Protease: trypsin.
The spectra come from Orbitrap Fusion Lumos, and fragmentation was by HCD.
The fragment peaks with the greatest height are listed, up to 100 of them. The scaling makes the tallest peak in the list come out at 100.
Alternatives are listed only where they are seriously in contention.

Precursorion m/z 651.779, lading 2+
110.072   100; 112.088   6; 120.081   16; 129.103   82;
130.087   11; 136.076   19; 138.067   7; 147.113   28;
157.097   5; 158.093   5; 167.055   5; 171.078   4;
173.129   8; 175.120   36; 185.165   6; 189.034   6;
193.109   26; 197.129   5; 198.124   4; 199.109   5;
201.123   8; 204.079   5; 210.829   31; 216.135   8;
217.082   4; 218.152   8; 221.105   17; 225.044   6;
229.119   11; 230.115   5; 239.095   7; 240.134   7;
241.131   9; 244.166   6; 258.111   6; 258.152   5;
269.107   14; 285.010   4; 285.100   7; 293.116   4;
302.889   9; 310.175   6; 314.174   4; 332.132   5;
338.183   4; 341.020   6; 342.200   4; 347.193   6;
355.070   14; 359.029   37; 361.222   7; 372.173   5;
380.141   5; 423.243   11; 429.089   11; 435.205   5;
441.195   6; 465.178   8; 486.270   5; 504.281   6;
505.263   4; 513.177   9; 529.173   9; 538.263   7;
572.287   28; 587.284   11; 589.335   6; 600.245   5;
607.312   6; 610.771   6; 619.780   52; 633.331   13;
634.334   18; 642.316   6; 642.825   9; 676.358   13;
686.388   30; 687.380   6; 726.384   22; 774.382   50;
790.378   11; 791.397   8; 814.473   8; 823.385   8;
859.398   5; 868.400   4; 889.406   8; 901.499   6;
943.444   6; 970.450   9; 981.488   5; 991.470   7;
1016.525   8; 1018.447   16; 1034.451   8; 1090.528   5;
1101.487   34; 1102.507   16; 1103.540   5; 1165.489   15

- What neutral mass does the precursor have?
  Mass (neutral) 1301.543 Da, computed as (m/z − 1.00728) × 2.

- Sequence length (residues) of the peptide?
  10 amino acid residues.

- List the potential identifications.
  HM[Oxidation]EDPLEMER (prob. 0.98)

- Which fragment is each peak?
  175.120 y1 +R
435.205 y3 +ME
774.382 y6 +PLE
889.406 y7 +D
1018.447 y8 +E
1165.489 y9 +M[Oxidation]
285.100 b2 +HM[Oxidation]
529.173 b4 +ED
158.093 y1-NH3
1101.487 y9-CH4SO
221.105 b2-CH4SO
619.780 precursor-CH4SO^2
110.072 immonium H
112.088 immonium R-NH3

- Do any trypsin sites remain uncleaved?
  Missed sites: 0.